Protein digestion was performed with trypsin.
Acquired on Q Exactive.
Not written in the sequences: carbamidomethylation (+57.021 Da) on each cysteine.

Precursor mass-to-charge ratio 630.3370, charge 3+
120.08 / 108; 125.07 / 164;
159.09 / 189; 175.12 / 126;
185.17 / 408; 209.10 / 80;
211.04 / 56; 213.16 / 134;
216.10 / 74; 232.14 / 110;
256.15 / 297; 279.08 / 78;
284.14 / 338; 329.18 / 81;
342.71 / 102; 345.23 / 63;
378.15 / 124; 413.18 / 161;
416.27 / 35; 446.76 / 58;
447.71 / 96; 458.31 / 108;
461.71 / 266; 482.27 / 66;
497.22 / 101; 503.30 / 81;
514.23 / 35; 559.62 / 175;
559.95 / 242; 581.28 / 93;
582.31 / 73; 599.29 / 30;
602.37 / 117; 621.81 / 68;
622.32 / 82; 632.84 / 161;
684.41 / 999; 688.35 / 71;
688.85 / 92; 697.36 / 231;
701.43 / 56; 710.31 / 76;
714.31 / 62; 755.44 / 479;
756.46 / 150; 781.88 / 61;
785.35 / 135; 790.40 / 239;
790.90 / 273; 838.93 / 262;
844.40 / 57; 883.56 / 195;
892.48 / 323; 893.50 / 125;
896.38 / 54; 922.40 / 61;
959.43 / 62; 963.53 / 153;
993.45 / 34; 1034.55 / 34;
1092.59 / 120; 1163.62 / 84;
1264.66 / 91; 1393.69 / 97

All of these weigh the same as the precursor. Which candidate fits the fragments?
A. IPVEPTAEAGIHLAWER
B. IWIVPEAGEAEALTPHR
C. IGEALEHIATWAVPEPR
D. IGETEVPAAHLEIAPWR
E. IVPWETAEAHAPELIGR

E, IVPWETAEAHAPELIGR. Ion matches (b and y): 2 for A, 1 for B, 1 for C, 4 for D and 20 for E.

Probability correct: 99%
Peak identities: 159.09 [immonium W], 175.12 [y1], 185.17 [a2], 209.10 [AH internal], 213.16 [b2], 232.14 [y2], 256.15 [PW-CO internal], 284.14 [PW internal], 342.71 [y6(2+)], 345.23 [y3], 413.18 [PWE internal], 446.76 [y8(2+)], 458.31 [y4], 482.27 [y9(2+)], 514.23 [PWET internal], 559.62 [y15(3+)], 559.95 [y15(3+) iso1], 582.31 [y11(2+)], 632.84 [y12(2+)], 684.41 [y6], 688.35 [y13-H2O(2+)], 688.85 [y13-NH3(2+)], 697.36 [y13(2+)], 714.31 [PWETAE internal], 755.44 [y7], 781.88 [y14-NH3(2+)], 790.40 [y14(2+)], 790.90 [y14(2+) iso1], 838.93 [y15(2+)], 963.53 [y9], 1092.59 [y10], 1163.62 [y11], 1264.66 [y12], 1393.69 [y13]